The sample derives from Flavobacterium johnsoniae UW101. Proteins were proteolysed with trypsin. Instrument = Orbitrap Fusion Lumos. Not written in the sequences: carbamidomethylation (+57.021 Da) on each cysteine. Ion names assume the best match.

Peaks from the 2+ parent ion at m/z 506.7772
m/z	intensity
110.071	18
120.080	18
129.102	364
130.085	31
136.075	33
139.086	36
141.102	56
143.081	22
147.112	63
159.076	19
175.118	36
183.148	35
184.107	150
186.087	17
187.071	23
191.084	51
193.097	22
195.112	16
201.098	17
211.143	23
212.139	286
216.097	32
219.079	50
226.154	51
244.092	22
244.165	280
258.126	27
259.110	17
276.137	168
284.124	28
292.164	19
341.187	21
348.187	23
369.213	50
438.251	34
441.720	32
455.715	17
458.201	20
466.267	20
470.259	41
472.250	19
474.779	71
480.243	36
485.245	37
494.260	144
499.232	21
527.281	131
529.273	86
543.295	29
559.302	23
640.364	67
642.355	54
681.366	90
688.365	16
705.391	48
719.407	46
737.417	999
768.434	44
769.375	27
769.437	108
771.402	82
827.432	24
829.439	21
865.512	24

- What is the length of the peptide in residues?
  It has 9 residues.

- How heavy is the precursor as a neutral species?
  The value is 1011.540 Da, the product of (m/z − 1.00728) and 2.

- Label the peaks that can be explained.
  147.112 is y1 +K, 244.165 is y2 +P, 470.259 is y4 +PE, 527.281 is y5 +G, 640.364 is y6 +L, 737.417 is y7 +P, 369.213 is y7++, 865.512 is y8 +K, 276.137 is b2 +M(+15.99)K, 543.295 is b5 +PLG, 129.102 is y1-H2O, 130.085 is y1-NH3, 226.154 is y2-H2O, 719.407 is y7-H2O, 212.139 is b2-CH4SO, 258.126 is b2-H2O, 259.110 is b2-NH3, 705.391 is b7-CH4SO, 474.779 is prec-CH4SO++, 183.148 is int(PL-CO), 211.143 is int(PL), 284.124 is int(GPE), 494.260 is int(PLGPE)

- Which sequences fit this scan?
  1. M(+15.99)KPLGPEPK	99%

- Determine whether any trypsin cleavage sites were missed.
  There are none.

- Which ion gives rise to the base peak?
  Ion y7 is the peak at m/z 737.417: the last 7 residues (PLGPEPK), charge 1+.